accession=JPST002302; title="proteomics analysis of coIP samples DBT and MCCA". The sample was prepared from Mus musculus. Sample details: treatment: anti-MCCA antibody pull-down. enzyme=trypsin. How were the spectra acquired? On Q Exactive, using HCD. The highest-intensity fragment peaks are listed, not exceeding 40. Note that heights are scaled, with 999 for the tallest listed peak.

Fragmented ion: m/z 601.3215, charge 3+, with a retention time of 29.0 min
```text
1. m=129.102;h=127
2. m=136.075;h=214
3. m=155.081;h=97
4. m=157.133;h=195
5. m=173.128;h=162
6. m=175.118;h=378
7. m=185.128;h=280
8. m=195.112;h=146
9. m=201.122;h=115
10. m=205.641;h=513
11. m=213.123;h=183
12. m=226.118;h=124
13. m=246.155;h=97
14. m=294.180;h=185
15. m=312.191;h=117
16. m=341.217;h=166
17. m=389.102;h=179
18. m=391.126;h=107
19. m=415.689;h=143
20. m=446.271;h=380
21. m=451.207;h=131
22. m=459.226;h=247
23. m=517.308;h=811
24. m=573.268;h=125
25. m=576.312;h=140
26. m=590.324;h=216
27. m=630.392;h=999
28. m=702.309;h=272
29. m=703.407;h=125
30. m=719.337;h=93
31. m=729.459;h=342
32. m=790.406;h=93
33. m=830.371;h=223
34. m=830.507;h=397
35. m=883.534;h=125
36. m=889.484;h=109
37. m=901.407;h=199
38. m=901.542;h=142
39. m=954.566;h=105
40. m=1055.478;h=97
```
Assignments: 157.133: internal LA-CO; 175.118: y1; 185.128: internal LA; 201.122: a2; 246.155: y2; 446.271: y4; 459.226: b4; 517.308: y5; 573.268: b6; 630.392: y6; 702.309: b7; 729.459: y7; 830.371: b8; 830.507: y8; 883.534: y9-H2O; 901.407: b9; 901.542: y9; 954.566: y10-H2O; 1055.478: b11-H2O
Match: [Formyl]-ISVMGGEQAATVLATVAR
Chance of being right: 0.35
Runners-up: something else (0.65)
Precursor neutral mass: 1800.943 Da